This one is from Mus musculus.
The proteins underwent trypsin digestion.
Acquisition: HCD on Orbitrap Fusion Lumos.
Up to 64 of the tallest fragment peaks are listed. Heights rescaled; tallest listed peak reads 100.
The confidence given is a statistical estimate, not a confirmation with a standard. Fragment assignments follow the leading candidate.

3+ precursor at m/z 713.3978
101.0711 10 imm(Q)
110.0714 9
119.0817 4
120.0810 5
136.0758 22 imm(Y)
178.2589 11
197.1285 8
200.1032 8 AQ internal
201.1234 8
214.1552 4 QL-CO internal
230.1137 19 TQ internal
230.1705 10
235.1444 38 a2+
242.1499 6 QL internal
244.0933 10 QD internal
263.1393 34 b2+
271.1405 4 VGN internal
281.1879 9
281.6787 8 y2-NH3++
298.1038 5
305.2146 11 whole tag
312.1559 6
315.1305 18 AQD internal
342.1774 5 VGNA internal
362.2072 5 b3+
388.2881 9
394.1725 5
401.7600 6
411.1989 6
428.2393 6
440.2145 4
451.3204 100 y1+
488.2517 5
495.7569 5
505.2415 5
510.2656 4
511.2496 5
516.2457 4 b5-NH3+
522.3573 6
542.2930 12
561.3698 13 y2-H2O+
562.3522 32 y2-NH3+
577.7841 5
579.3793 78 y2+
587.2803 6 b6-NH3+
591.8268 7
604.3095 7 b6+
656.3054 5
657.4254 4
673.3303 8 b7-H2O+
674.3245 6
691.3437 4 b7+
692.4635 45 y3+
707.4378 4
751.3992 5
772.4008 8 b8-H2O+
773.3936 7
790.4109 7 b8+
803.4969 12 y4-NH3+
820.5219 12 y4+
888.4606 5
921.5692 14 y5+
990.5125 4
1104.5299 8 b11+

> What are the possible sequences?
#1 VYVGNASVAQDITQLQK(+304.21) - very strong, 99%